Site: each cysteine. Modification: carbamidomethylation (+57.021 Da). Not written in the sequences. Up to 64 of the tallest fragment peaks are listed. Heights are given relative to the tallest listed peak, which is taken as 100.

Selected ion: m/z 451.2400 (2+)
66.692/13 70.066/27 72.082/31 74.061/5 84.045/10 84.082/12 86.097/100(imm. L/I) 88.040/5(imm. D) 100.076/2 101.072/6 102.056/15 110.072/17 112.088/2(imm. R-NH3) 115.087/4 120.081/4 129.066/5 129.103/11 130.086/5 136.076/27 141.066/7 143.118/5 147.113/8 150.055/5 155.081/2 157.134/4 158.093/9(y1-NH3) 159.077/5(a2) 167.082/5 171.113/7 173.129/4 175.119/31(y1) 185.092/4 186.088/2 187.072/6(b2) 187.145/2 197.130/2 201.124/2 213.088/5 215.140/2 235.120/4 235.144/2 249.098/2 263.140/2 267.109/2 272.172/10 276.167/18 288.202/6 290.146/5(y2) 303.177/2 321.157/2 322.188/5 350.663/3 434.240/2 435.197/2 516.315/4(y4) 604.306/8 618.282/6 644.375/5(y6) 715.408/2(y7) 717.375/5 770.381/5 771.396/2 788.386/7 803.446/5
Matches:
#1 ADAGALLDR [high]
Modified residues: none; Calculated mass: 900.4665 Da; Precursor error: -1.2 ppm; Explained intensity: 33%; Cleavages seen: 5 of 8; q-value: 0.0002; Source protein: LicD family protein (Pden_5030, A1BC46); Position in protein: 142-150; Measured neutral mass: 900.465 Da; Residues the ladder does not order: A1-D2, G4-A5

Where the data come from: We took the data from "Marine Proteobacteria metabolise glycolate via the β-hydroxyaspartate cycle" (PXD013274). The sample was sourced from Paracoccus denitrificans PD1222. Recorded for this sample: strain: PD1222; material: cells; time: mid-exponential phase; extract: SDS lysate, tryptic peptides (SP3). Protease: trypsin. Mass spectrometer: Q Exactive.